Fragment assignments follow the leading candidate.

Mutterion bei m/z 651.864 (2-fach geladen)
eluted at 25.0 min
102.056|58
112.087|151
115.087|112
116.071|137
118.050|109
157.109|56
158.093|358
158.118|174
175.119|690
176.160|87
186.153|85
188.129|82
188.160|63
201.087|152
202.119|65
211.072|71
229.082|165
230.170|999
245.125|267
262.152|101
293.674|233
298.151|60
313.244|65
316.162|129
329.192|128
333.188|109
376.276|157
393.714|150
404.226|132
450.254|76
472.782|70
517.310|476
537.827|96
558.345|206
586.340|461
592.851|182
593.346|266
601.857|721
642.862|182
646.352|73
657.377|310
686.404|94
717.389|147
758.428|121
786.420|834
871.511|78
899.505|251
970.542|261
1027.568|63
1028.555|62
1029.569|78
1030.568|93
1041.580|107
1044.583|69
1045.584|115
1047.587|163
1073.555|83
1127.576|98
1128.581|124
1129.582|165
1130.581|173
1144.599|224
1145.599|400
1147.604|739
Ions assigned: y1 = 175.119; y2 = 262.152; y3 = 333.188; y4 = 404.226; y5 = 517.310; y6 = 646.352; y7 = 717.389; b2 = 586.340; b3 = 657.377; b4 = 786.420; b4++ = 393.714; b5 = 899.505; b5++ = 450.254; b6 = 970.542; b7 = 1041.580; y1-H2O = 157.109; y1-NH3 = 158.093; y2-NH3 = 245.125; y3-NH3 = 316.162; a2 = 558.345; a4 = 758.428; a5 = 871.511; prec-H2O++ = 642.862; internal AE = 201.087; imm E = 102.056; imm R-NH3 = 112.087; cleaved tag = 230.170
Best hit: [TMT6plex]-QK[Succinyl]AEIAASR
Certainty: very likely, 90%
Modified residues: a TMT 6/10/11-plex tag on the N-terminus and succinylation on K2 | Chemical formula: C52[13C]4H96N15[15N]O19 | Explained intensity: 54% | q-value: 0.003 | Measured neutral mass: 1301.713 Da

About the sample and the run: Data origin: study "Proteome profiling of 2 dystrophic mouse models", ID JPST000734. Organism: Mus musculus. Sample conditions: strain: C57BL/6 background; material: tibialis anterior muscle; health: mixed: healthy and Duchenne muscular dystrophy models; time: 16 weeks of age; multiplexed genotypes: wild type, mdx, mdx52 (3 mice each); fraction: IEF fraction 47. The peptides come from proteins digested with trypsin. Instrument = Q Exactive; fragmentation = HCD.